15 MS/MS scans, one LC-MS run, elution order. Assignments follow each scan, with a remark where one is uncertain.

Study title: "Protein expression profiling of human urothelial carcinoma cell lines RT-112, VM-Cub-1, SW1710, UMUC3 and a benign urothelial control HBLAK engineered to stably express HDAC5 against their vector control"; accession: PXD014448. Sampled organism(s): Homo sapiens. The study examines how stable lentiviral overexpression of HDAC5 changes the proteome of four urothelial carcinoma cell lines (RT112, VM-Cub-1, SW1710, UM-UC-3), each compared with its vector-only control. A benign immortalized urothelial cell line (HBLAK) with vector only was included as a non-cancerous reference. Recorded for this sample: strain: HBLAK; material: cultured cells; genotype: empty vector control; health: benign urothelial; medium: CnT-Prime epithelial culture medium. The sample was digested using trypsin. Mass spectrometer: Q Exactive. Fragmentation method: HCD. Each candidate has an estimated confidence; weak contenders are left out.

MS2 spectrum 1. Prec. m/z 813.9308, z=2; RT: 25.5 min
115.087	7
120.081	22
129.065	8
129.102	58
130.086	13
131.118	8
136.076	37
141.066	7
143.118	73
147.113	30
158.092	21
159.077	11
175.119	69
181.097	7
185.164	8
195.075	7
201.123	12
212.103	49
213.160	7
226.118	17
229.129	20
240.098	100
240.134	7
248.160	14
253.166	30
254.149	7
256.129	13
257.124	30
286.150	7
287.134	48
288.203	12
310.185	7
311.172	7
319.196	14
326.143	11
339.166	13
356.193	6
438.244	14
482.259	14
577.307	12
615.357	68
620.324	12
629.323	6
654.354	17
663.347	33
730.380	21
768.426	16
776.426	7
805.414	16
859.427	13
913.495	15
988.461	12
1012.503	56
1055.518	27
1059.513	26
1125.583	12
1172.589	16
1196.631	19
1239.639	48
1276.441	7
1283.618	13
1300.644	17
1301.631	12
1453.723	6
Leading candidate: [Carbamidomethyl]-LRQLAEEDLAQQR
Est. probability: 0.65
Next best: something else (0.35)
What each peak is: 175.119 is y1 | 615.357 is y5 | 730.380 is y6 | 859.427 is y7 | 988.461 is y8 | 1059.513 is y9 | 1172.589 is y10 | 1300.644 is y11 | 768.426 is b6 | 1012.503 is b8 | 1125.583 is b9 | 1196.631 is b10 | 158.092 is y1-NH3 | 286.150 is y2-NH3 | 1283.618 is y11-NH3 | 310.185 is b2-NH3 | 438.244 is b3-NH3 | 143.118 is a1 | 805.414 is p-NH3++

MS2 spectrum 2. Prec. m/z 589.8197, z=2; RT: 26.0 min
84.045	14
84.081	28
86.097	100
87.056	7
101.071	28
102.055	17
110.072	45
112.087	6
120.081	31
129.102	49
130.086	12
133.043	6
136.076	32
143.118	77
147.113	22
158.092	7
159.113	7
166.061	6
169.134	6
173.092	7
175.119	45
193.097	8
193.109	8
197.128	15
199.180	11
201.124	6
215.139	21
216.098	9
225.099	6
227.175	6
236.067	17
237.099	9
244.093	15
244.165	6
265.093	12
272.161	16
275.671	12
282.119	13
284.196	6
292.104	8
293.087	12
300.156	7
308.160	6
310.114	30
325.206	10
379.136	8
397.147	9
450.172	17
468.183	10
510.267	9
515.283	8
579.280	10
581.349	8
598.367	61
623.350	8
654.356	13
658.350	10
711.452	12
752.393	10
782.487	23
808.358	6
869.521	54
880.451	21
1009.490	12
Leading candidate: DH[Carbamidomethyl]SAIPVINR
Est. probability: 0.40
Next best: [Carbamidomethyl]-DHSAIPVINR (0.30); something else (0.30)
The site of the modification is ambiguous.
What each peak is, taking the likeliest candidate: 175.119 is y1 | 598.367 is y5 | 711.452 is y6 | 782.487 is y7 | 869.521 is y8 | 310.114 is b2 | 397.147 is b3 | 468.183 is b4 | 158.092 is y1-NH3 | 292.104 is b2-H2O | 379.136 is b3-H2O | 450.172 is b4-H2O | 282.119 is a2 | 272.161 is internal SAI | 86.097 is immonium L/I | 87.056 is immonium N | 110.072 is immonium H | 112.087 is immonium R-NH3

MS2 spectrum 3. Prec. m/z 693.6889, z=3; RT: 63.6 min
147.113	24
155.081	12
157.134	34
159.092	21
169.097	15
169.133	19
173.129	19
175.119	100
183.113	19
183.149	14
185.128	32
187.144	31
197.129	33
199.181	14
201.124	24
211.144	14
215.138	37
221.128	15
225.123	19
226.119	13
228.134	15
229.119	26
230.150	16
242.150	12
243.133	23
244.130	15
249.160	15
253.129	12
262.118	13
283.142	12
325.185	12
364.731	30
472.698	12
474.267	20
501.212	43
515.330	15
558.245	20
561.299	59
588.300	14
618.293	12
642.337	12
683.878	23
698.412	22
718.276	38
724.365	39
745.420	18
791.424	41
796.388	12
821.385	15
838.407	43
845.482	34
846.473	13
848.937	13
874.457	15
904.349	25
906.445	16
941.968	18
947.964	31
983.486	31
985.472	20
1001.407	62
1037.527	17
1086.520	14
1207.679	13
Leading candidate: TKVVYLASETFNYSAIDR at M+2
Est. probability: 0.90
PTMs: none
Theoretical neutral mass: 2076.0528 Da
Source protein: Phosphatidylinositol 4-kinase type 2-alpha (PI4K2A, Q9BTU6)
Organism: Homo sapiens
What each peak is: 175.119 is y1 | 474.267 is y4 | 561.299 is y5 | 724.365 is y6 | 838.407 is y7 | 985.472 is y8 | 1086.520 is y9 | 230.150 is b2 | 821.385 is y7-NH3 | 845.482 is b8-NH3

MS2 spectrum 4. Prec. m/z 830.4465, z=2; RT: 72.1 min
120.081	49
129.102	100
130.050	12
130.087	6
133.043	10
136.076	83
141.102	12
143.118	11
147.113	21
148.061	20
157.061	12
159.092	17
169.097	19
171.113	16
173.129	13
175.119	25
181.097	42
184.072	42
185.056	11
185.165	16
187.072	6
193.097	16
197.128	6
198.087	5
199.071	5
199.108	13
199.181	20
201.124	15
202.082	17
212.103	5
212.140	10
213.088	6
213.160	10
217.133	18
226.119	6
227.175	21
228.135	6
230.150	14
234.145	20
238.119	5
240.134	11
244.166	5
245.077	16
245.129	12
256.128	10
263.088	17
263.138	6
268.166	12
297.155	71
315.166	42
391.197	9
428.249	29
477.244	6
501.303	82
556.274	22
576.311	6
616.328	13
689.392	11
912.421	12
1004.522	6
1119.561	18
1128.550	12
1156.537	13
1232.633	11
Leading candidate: [Carbamidomethyl]-GSLLIDSSTIDPAVSK
Est. probability: 0.75
Next best: something else (0.25)
What each peak is: 147.113 is y1 | 234.145 is y2 | 501.303 is y5 | 616.328 is y6 | 1004.522 is y10 | 1119.561 is y11 | 1232.633 is y12 | 202.082 is b2 | 315.166 is b3 | 428.249 is b4 | 129.102 is y1-H2O | 130.087 is y1-NH3 | 184.072 is b2-H2O | 297.155 is b3-H2O | 268.166 is internal PAV

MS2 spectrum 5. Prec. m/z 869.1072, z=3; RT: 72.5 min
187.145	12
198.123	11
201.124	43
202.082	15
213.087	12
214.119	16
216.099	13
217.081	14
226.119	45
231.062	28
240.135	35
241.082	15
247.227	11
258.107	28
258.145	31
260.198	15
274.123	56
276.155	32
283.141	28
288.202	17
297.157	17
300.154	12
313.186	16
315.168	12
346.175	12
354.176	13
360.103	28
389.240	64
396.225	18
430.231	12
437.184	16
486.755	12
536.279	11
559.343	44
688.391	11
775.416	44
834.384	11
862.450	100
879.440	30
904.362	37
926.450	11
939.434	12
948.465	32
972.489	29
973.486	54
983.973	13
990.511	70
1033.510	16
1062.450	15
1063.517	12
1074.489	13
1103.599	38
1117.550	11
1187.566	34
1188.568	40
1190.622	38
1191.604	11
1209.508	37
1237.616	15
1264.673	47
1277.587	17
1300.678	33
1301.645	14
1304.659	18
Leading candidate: LSGPQAFDKN[Deamidated]EINSLQSSEGLLEK
Est. probability: 0.75
Next best: LSGPQAFDKNEINSLQSSEGLLEK at M+1 (0.10); LSGPQ[Deamidated]AFDKNEINSLQSSEGLLEK (0.10)
Source protein: Mediator of RNA polymerase II transcription subunit 17 (MED17, Q9NVC6)
Organism: Homo sapiens
What each peak is, taking the likeliest candidate: 276.155 is y2 | 389.240 is y3 | 559.343 is y5 | 688.391 is y6 | 775.416 is y7 | 862.450 is y8 | 990.511 is y9 | 1103.599 is y10 | 1190.622 is y11 | 1304.659 is y12 | 201.124 is b2 | 258.145 is b3 | 1188.568 is b11 | 1301.645 is b12 | 972.489 is y9-H2O | 973.486 is y9-NH3 | 486.755 is y9-H2O++ | 1117.550 is y20-NH3++ | 1237.616 is y23-H2O++ | 240.135 is b3-H2O | 536.279 is b6-H2O | 198.123 is internal PQ-CO | 202.082 is internal NS | 216.099 is internal QS | 217.081 is internal SE | 226.119 is internal PQ | 283.141 is internal GPQ | 297.157 is internal PQA | 300.154 is internal EGL | 315.168 is internal INS | 354.176 is internal GPQA

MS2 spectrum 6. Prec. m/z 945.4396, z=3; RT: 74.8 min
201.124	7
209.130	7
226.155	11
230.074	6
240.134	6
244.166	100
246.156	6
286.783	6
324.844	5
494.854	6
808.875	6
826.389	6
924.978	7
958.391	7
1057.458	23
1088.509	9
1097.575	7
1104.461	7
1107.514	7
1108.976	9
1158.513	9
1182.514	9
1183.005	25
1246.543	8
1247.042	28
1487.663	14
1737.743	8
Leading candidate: C[Pyro-carbamidomethyl]LRGEEETVTTLDYSHC[Carbamidomethyl]SLEQVPK
Est. probability: 0.35
Next best: something else (0.65)
What each peak is: 244.166 is y2 | 958.391 is b8 | 1057.458 is b9 | 1158.513 is b10 | 1487.663 is b13 | 1737.743 is b15 | 1182.514 is b20++ | 1246.543 is b21++ | 226.155 is y2-H2O | 1108.976 is b19-H2O++ | 201.124 is internal TV | 1183.005 is b20++ isotope

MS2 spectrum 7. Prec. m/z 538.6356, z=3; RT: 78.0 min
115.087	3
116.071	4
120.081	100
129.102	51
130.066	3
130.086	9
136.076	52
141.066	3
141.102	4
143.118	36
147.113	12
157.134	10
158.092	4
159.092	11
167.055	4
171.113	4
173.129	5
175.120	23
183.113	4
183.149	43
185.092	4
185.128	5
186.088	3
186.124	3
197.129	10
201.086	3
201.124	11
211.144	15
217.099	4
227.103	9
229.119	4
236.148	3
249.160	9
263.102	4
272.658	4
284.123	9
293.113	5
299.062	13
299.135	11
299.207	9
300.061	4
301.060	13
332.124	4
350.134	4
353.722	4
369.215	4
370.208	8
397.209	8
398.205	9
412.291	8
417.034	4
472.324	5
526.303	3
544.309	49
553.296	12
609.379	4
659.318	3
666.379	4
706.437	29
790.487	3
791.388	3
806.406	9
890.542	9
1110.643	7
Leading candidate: [Carbamidomethyl]-LKIPEGLFDPSNVK
Est. probability: 0.40
Next best: something else (0.60)
What each peak is: 147.113 is y1 | 544.309 is y5 | 272.658 is y5++ | 806.406 is y7 | 171.113 is b1 | 299.207 is b2 | 412.291 is b3 | 129.102 is y1-H2O | 130.086 is y1-NH3 | 526.303 is y5-H2O | 141.102 is b2-H2O++ | 790.487 is b7-H2O | 143.118 is a1 | 284.123 is internal PEG | 299.135 is internal PSN | 397.209 is internal IPEG | 398.205 is internal PSNV | 120.081 is immonium F

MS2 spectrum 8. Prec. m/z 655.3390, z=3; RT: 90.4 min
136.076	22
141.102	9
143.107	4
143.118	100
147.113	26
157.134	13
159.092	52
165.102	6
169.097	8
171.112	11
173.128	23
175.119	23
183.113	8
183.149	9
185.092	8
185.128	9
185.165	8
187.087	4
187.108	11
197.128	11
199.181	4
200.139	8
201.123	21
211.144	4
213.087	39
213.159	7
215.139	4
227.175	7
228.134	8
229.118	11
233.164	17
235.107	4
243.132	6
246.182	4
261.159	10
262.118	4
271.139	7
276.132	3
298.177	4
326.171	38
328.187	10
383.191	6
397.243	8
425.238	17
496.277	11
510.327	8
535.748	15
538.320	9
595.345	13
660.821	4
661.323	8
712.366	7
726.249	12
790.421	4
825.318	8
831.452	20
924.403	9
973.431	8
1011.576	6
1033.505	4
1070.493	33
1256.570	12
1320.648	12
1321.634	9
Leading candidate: [Carbamidomethyl]-IPDIVLWPTC[Carbamidomethyl]HDDVVK
Est. probability: 0.70
Next best: something else (0.30)
What each peak is: 147.113 is y1 | 246.182 is y2 | 173.128 is y3++ | 712.366 is y6 | 973.431 is y8 | 1070.493 is y9 | 535.748 is y9++ | 1256.570 is y10 | 171.112 is b1 | 383.191 is b3 | 496.277 is b4 | 595.345 is b5 | 143.118 is a1 | 326.171 is internal PDI | 328.187 is internal DIV | 425.238 is internal PDIV | 538.320 is internal PDIVL | 726.249 is internal PTC[Carbamidomethyl]HDD | 159.092 is immonium W

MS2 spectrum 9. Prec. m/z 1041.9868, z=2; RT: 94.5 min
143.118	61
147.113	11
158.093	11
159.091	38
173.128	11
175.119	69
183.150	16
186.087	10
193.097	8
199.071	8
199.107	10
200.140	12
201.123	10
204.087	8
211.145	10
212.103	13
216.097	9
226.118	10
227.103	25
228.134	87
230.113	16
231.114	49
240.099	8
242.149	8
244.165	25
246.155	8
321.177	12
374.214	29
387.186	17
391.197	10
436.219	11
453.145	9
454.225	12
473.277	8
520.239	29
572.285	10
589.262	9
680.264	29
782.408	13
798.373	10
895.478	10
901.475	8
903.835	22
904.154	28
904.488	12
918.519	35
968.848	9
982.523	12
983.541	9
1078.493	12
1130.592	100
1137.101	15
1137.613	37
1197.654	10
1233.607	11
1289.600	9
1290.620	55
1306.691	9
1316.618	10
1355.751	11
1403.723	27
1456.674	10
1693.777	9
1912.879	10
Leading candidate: [Carbamidomethyl]-IGYEC[Carbamidomethyl]LC[Carbamidomethyl]PDGFQLVAQR
Est. probability: 0.85
Next best: something else (0.15)
PTMs: carbamidomethylation on the N-terminus, carbamidomethylation on C5 and carbamidomethylation on C7
Theoretical neutral mass: 2081.9663 Da
Source protein: Low-density lipoprotein receptor (LDLR, P01130)
Organism: Homo sapiens
What each peak is: 175.119 is y1 | 374.214 is y3 | 473.277 is y4 | 918.519 is y8 | 1130.592 is y10 | 1290.620 is y11 | 1403.723 is y12 | 1912.879 is y16 | 228.134 is b2 | 391.197 is b3 | 520.239 is b4 | 680.264 is b5 | 158.093 is y1-NH3 | 901.475 is y8-NH3 | 143.118 is a1 | 200.140 is a2 | 242.149 is internal QL | 453.145 is internal YEC[Carbamidomethyl]

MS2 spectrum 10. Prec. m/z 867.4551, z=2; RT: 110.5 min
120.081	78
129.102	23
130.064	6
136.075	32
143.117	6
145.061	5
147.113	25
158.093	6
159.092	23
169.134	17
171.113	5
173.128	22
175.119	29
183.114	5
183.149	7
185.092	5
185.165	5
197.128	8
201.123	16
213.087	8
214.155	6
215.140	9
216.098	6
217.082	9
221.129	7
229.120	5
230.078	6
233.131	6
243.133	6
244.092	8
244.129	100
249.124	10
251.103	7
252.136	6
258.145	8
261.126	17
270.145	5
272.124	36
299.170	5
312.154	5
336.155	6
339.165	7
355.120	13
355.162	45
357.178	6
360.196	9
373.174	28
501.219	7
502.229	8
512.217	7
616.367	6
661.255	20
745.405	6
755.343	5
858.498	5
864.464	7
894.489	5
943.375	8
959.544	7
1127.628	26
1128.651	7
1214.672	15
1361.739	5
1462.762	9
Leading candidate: [Carbamidomethyl]-DVTFSPATIENELIK
Est. probability: 0.70
Next best: something else (0.30)
What each peak is: 147.113 is y1 | 616.367 is y5 | 745.405 is y6 | 858.498 is y7 | 959.544 is y8 | 1127.628 is y10 | 1214.672 is y11 | 1361.739 is y12 | 1462.762 is y13 | 272.124 is b2 | 373.174 is b3 | 129.102 is y1-H2O | 355.162 is b3-H2O | 502.229 is b4-H2O | 145.061 is a1 | 244.129 is a2 | 173.128 is internal VT-CO | 183.114 is internal VT-H2O | 185.092 is internal SP | 197.128 is internal TI-H2O | 201.123 is internal VT | 215.140 is internal TI | 216.098 is internal EN-CO | 221.129 is internal TF-CO | 243.133 is internal IE | 244.092 is internal EN | 249.124 is internal TF | 252.136 is internal PAT-H2O | 270.145 is internal PAT | 336.155 is internal TFS | 339.165 is internal IEN-H2O | 357.178 is internal IEN | 120.081 is immonium F

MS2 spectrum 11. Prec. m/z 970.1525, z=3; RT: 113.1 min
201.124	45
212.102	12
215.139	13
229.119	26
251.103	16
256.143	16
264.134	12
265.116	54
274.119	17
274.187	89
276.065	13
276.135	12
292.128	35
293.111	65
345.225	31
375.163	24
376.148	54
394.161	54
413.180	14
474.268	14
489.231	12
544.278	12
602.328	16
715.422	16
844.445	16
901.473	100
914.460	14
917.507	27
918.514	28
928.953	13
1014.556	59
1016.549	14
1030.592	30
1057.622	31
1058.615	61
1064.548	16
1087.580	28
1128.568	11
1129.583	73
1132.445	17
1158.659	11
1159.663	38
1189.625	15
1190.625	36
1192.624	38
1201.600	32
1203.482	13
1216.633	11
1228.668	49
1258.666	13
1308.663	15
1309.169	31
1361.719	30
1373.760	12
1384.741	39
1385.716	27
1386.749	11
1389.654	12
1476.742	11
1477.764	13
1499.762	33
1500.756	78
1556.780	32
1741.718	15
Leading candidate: YETLFQALDRN[Deamidated]GDGVVDIGELQEGLR
Est. probability: 0.95
PTMs: deamidation on N11
Theoretical neutral mass: 2907.4250 Da
Source protein: Mitochondrial adenyl nucleotide antiporter SLC25A24 (SLC25A24, Q6NUK1)
Organism: Homo sapiens
What each peak is: 345.225 is y3 | 474.268 is y4 | 602.328 is y5 | 844.445 is y7 | 901.473 is y8 | 1014.556 is y9 | 1129.583 is y10 | 1228.668 is y11 | 1384.741 is y13 | 1499.762 is y14 | 1556.780 is y15 | 914.460 is y17++ | 1201.600 is y22++ | 1308.663 is y24++ | 293.111 is b2 | 394.161 is b3 | 376.148 is b3-H2O | 489.231 is b4-H2O | 265.116 is a2 | 201.124 is internal LD-CO | 215.139 is internal TL | 229.119 is internal LD | 276.135 is internal FQ | 1309.169 is y24++ isotope

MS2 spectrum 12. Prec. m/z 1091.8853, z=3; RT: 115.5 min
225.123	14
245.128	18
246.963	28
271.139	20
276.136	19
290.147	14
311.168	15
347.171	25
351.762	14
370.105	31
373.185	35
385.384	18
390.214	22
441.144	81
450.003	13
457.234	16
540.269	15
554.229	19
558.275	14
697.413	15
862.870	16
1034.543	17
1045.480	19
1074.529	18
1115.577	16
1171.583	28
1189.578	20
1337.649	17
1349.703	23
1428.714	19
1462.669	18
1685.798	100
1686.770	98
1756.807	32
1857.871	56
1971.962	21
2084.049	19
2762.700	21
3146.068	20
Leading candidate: unassigned

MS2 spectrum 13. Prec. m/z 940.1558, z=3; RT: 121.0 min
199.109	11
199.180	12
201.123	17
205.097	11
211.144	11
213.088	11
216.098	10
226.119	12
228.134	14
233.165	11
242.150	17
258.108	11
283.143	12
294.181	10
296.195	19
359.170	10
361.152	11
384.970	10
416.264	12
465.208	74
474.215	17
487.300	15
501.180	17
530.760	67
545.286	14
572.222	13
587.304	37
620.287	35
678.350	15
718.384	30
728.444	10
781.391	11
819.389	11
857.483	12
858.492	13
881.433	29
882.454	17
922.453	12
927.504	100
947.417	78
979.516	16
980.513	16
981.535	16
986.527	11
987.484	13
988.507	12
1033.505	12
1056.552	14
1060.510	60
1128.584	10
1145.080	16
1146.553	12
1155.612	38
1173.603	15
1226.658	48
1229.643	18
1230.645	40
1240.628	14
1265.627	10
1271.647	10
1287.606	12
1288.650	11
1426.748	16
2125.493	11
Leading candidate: no confident match

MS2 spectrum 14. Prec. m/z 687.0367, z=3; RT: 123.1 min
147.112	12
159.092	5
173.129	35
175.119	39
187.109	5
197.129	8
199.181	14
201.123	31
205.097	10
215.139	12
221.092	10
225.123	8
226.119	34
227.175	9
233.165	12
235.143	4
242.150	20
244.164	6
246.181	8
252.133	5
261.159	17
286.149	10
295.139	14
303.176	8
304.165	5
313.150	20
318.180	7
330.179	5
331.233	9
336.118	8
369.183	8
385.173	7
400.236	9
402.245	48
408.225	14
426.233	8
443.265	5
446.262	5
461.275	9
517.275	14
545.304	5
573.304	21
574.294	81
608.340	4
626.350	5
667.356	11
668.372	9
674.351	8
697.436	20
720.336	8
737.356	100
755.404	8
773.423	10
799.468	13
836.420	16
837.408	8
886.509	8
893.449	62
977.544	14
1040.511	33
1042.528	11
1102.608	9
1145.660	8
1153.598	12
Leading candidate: YGAFSVTEILGNFNTLALK at M+1
Est. probability: 0.30
Next best: LTAIDILTTC[Carbamidomethyl]AADIQRQR (0.25); something else (0.45)
Different peptides fit this precursor.
What each peak is, taking the likeliest candidate: 147.112 is y1 | 331.233 is y3 | 977.544 is y9 | 221.092 is b2

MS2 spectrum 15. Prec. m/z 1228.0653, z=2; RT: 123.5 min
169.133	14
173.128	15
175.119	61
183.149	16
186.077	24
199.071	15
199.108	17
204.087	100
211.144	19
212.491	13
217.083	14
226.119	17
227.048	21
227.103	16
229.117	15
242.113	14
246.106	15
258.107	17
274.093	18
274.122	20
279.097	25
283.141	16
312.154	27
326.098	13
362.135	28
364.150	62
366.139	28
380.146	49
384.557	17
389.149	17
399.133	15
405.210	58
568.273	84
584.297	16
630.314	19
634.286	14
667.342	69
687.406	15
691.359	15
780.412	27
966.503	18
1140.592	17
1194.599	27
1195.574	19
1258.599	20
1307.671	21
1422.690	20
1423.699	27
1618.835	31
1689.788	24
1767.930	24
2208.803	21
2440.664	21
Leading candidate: YDTLC[Carbamidomethyl]ISDEVYEWLVYSGNK at M+1
Est. probability: 0.90
PTMs: carbamidomethylation on C5
Theoretical neutral mass: 2453.1097 Da
Source protein: Kynurenine--oxoglutarate transaminase 3 (KYAT3, Q6YP21)
Organism: Homo sapiens
What each peak is: 405.210 is y4 | 568.273 is y5 | 667.342 is y6 | 966.503 is y8 | 1258.599 is y10 | 279.097 is b2 | 380.146 is b3 | 362.135 is b3-H2O